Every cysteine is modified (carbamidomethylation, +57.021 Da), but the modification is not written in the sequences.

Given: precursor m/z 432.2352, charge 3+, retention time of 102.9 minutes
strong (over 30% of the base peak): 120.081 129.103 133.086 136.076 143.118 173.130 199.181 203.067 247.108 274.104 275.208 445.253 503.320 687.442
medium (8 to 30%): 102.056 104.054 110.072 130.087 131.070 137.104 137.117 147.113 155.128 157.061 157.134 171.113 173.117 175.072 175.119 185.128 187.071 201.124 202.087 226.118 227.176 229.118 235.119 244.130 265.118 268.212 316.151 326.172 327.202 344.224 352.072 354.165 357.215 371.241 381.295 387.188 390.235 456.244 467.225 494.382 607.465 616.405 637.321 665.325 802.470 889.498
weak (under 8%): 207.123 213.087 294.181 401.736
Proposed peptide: EYLSDALLDKK
Match probability: 0.99
PTMs: none; Elemental formula: C58H95N13O20; Matched intensity: 41%; Backbone bonds with an ion: 8 of 10; Organism: Homo sapiens; Observed mass: 1293.684 Da
Assignments: y1 (147.113); y2 (275.208); y3 (390.235); y4 (503.320); y5 (616.405); y6 (687.442); y6²⁺ (344.224); y7 (802.470); y7²⁺ (401.736); y8 (889.498); y8²⁺ (445.253); y1-H2O (129.103); y1-NH3 (130.087); a1 (102.056); a2 (265.118); int SDA (274.104); int LSD (316.151); int LDK (357.215); int LSDA (387.188); imm Y (136.076)

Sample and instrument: The sample comes from Homo sapiens. Recorded for this sample: material: cultured cells; method: SILAC triplex (light, medium, heavy), Q Exactive HCD DDA; mixed cell types: embryonic stem cells, embryonic stem cell-derived MSC, bone marrow-derived MSC; extract: chromatin-bound protein fraction; fraction: 1. Proteins were proteolysed with trypsin. Tandem mass spectra were obtained by HCD.